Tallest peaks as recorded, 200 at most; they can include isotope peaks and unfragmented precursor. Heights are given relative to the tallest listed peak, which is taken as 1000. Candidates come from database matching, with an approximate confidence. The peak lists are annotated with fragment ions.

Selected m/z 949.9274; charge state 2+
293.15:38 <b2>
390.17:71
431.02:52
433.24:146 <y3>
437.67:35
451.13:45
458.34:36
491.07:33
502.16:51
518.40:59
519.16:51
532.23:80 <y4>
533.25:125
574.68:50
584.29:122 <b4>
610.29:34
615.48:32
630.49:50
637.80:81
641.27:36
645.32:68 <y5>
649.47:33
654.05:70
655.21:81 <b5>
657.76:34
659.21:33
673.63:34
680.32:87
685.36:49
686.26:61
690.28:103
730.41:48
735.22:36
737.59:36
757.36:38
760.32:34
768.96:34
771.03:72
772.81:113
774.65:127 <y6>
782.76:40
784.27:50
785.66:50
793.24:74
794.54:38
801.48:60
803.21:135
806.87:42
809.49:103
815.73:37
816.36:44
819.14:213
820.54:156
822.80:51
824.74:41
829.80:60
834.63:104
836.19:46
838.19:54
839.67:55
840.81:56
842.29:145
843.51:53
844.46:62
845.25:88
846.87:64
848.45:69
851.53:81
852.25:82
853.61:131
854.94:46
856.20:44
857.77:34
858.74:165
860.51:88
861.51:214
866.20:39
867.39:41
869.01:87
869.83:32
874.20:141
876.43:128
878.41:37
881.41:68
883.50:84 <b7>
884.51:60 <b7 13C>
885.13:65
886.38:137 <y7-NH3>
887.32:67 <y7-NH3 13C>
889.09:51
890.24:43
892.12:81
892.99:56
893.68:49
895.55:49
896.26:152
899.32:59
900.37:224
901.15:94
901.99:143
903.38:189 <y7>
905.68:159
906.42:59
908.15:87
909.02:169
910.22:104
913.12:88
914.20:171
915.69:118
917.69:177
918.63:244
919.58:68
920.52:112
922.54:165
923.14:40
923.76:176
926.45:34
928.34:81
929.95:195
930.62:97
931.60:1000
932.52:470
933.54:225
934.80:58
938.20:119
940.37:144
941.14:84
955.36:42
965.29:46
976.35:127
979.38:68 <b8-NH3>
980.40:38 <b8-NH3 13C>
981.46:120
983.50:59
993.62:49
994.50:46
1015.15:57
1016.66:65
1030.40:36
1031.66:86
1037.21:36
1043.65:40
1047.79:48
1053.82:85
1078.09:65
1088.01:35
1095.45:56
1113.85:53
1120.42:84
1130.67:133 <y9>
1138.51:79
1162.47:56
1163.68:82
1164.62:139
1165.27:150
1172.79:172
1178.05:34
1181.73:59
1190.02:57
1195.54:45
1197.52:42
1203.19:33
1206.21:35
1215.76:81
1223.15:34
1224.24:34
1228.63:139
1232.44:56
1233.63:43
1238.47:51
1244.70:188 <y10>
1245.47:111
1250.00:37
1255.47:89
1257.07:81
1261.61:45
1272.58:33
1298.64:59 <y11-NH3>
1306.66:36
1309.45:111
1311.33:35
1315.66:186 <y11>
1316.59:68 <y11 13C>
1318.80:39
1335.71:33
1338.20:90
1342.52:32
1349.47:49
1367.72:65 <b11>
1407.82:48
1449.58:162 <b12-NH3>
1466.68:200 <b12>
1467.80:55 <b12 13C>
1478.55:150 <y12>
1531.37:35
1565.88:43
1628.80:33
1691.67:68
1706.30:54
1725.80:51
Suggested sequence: M(diox)EQYANNLEELVEER
Certainty: 0.35
Competing matches: something else (confidence 0.65)
Measured neutral mass: 1897.840 Da

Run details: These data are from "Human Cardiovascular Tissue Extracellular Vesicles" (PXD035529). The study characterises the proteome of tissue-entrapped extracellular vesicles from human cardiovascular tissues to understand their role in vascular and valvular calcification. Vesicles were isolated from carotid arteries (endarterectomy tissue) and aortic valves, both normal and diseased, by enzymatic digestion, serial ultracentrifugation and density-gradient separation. Conditions of this sample: organism: Homo sapiens; material: carotid artery tissue extracellular vesicles. Cleaved with trypsin. Data were collected with CID fragmentation on Orbitrap Fusion Lumos. MS2 resolution: low (0.5 m/z tolerance).